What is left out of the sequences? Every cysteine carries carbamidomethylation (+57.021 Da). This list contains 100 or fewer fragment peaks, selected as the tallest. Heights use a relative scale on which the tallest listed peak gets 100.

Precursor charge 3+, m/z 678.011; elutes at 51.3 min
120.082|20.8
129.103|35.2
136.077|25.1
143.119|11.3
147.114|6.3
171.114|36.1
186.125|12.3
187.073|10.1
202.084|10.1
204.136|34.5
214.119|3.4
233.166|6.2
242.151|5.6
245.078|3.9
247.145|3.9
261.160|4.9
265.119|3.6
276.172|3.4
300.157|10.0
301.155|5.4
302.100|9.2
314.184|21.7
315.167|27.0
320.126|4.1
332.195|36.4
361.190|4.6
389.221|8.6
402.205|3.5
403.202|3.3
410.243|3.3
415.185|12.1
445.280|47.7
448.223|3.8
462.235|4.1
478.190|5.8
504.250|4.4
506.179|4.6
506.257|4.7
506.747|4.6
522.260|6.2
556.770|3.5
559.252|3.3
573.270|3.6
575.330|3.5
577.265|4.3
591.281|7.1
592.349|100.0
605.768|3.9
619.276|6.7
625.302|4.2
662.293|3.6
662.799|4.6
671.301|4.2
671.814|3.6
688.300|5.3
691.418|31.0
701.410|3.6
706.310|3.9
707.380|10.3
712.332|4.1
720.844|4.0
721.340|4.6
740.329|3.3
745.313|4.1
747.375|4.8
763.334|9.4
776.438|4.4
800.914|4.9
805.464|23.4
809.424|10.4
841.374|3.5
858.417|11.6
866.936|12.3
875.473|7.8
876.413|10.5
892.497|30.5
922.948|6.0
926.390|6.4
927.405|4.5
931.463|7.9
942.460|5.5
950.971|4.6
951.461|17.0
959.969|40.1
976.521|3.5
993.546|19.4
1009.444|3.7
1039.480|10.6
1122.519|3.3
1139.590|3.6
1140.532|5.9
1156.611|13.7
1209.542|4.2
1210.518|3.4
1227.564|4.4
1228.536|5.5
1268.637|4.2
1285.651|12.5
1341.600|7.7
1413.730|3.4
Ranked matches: {"LGEDGFKEYTSNVFLQGK": "99%"}
Mods: none
Molecular formula: C92H138N22O30
Monoisotopic mass: 2030.9949 Da
Explained intensity: 88%
Bonds covered: 16 of 17
Species: Homo sapiens
Neutral mass: 2031.011 Da
Order taken from the database: G5-F6
Ion assignments:
* 147.114 = y1
* 204.136 = y2
* 332.195 = y3
* 445.280 = y4
* 592.349 = y5
* 691.418 = y6
* 805.464 = y7
* 892.497 = y8
* 993.546 = y9
* 1156.611 = y10
* 1285.651 = y11
* 707.380 = y12++
* 809.424 = y14++
* 866.936 = y15++
* 931.463 = y16++
* 959.969 = y17++
* 171.114 = b2
* 300.157 = b3
* 415.185 = b4
* 619.276 = b6
* 747.375 = b7
* 876.413 = b8
* 1039.480 = b9
* 1140.532 = b10
* 1227.564 = b11
* 1341.600 = b12
* 671.301 = b12++
* 720.844 = b13++
* 129.103 = y1-H2O
* 186.125 = y2-H2O
* 314.184 = y3-H2O
* 315.167 = y3-NH3
* 575.330 = y5-NH3
* 875.473 = y8-NH3
* 976.521 = y9-NH3
* 1139.590 = y10-NH3
* 1268.637 = y11-NH3
* 800.914 = y14-NH3++
* 858.417 = y15-NH3++
* 922.948 = y16-NH3++
* 950.971 = y17-H2O++
* 951.461 = y17-NH3++
* 1122.519 = b10-H2O
* 1209.542 = b11-H2O
* 605.768 = b11-NH3++
* 662.293 = b12-H2O++
* 662.799 = b12-NH3++
* 712.332 = b13-NH3++
* 143.119 = a2
* 591.281 = a6
* 187.073 = internal-GE
* 202.084 = internal-SN
* 214.119 = internal-NV
* 233.166 = internal-FL-CO
* 242.151 = internal-LQ
* 245.078 = internal-ED
* 247.145 = internal-VF
* 261.160 = internal-FL
* 265.119 = internal-YT
* 276.172 = internal-FK
* 301.155 = internal-SNV
* 302.100 = internal-GED
* 320.126 = internal-DGF
* 361.190 = internal-NVF
* 389.221 = internal-FLQ
* 448.223 = internal-DGFK
* 462.235 = internal-GFKE
* 522.260 = internal-KEYT
* 120.082 = imm F
* 136.077 = imm Y
* 721.340 = b13++ isotope

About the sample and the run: This sample is of Homo sapiens origin. Precursors were fragmented using HCD.